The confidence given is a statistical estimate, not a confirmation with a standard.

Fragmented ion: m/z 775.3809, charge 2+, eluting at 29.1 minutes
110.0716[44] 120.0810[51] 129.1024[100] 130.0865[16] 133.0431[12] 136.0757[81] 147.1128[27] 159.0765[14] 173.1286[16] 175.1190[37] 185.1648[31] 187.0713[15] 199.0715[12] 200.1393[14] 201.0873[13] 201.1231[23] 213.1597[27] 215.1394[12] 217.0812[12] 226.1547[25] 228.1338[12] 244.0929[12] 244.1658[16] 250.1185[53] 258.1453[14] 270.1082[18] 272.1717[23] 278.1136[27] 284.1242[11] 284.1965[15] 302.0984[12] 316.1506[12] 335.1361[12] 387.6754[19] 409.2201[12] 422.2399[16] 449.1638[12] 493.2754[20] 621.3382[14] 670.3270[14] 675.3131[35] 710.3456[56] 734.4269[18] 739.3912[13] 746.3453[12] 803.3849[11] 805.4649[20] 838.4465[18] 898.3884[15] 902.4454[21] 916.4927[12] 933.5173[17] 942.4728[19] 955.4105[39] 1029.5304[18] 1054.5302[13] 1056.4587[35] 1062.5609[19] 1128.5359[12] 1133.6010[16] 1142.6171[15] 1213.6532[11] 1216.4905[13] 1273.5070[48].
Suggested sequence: ASEEAEQALQAFQK (0.99)
Molecular formula: C66H104N18O25; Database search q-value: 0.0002; Neutral mass: 1548.747 Da
Peaks accounted for:
- y1-H2O, 129.1024
- imm F, 120.0810
- y1, 147.1128
- y4, 493.2754
- y7, 805.4649
- y9, 1062.5609
- b3-H2O, 270.1082
- y6, 734.4269
- y8, 933.5173
- y1-NH3, 130.0865
- y3, 422.2399
- y10, 1133.6010
- y5, 621.3382
- y2-NH3, 258.1453
- b2, 159.0765
- y8-NH3, 916.4927
- b11, 1128.5359

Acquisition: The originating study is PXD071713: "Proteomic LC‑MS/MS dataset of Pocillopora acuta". The biological material was derived from Pocillopora acuta. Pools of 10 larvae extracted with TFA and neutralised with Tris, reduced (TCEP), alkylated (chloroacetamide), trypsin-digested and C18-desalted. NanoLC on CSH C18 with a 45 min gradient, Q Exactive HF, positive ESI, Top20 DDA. For digestion, trypsin was used. The peptide ions were fragmented by HCD; the mass spectrometer was Q Exactive HF.